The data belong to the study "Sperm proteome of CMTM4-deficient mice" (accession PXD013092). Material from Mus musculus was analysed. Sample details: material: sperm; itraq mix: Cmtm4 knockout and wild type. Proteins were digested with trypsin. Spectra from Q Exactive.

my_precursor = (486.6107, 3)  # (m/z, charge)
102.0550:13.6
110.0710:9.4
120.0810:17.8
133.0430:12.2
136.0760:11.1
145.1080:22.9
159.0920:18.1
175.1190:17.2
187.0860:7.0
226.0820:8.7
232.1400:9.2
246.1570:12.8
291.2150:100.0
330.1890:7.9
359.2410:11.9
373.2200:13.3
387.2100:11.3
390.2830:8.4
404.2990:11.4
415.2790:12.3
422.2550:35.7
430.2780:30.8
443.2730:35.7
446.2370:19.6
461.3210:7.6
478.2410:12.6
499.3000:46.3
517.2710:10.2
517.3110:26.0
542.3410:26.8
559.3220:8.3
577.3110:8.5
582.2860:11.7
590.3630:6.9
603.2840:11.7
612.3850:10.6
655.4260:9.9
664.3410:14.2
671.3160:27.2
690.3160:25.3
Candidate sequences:
#1 [iTRAQ4plex]-ANLVLLSGANEGR, firm, 99%
Mods: an iTRAQ 4-plex tag on the N-terminus
Theoretical neutral mass: 1456.8120 Da
Bonds covered: 8 of 12
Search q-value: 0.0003
Protein: Nardilysin (Nrdc, Q8BHG1)
Residues: 618-630
Precursor neutral mass: 1456.810 Da
Interpreted peaks:
immonium E	102.0550
cleaved tag	145.1080
y1	175.1190
y2	232.1400
b2	330.1890
a3	415.2790
b3	443.2730
b4	542.3410
y6	603.2840
b5	655.4260
y7	690.3160